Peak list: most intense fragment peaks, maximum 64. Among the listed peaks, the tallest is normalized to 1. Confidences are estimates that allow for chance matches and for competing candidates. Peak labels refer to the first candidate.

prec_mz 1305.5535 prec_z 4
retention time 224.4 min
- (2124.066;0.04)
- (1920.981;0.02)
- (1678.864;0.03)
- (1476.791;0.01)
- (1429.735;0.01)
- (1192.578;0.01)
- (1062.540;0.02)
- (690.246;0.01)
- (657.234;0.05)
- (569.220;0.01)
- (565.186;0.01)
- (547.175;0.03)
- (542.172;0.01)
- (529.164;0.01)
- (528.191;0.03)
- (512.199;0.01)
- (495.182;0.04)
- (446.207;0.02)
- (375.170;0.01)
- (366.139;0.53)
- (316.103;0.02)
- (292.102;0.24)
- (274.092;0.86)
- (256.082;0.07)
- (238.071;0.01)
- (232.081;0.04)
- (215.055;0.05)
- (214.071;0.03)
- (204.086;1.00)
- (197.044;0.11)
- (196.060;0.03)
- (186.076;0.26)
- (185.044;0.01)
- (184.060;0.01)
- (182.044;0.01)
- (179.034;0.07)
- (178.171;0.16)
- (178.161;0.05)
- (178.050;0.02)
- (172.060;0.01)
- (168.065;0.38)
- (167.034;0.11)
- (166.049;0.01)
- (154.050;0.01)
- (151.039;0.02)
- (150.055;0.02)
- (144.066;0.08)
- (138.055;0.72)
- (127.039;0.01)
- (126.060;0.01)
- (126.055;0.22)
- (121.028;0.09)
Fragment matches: no ion series assigned
Possible peptides: no reliable match
Neutral mass: 5218.185 Da

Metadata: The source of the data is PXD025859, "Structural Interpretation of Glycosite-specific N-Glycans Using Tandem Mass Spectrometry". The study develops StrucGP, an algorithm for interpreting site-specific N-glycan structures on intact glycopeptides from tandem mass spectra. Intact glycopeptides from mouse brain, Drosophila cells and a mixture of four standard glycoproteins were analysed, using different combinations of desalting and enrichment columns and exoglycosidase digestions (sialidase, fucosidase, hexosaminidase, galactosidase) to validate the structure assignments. Conditions of this sample: organism: Mus musculus; material: brain; treatment: untreated; extract: C18 desalting, MAX then HILIC glycopeptide enrichment. Digestion protease: trypsin. How were the spectra acquired? On Orbitrap Fusion Lumos, using HCD.